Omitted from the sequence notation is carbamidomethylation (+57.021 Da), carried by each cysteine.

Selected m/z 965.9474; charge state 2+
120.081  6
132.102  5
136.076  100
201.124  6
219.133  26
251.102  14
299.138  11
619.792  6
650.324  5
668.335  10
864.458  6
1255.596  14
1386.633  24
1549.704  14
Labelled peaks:
136.076 → immonium Y
219.133 → y2
1386.633 → b12
1255.596 → b11
251.102 → int YS
1549.704 → b13
668.335 → b6
120.081 → immonium F
864.458 → b8
619.792 → b11-NH3++
201.124 → y2-H2O
132.102 → y1
650.324 → b6-H2O
Top candidate: LNTTTHPVEFDMYYSL [strong]
Elemental formula: C88H127N19O28S
Share of listed intensity explained: 95%
Bonds covered: 7 of 15
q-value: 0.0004
Measured neutral mass: 1929.880 Da

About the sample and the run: Metaproteomic analysis of biological traces recovered from historical garments to identify proteins from humans, microbes and other organisms. Thirteen textile samples were analysed. The sample: material: biological traces on historical clothing; extract: SDS-PAGE single band, trypsin digest. The peptides result from digestion with trypsin. The data come from Orbitrap Astral.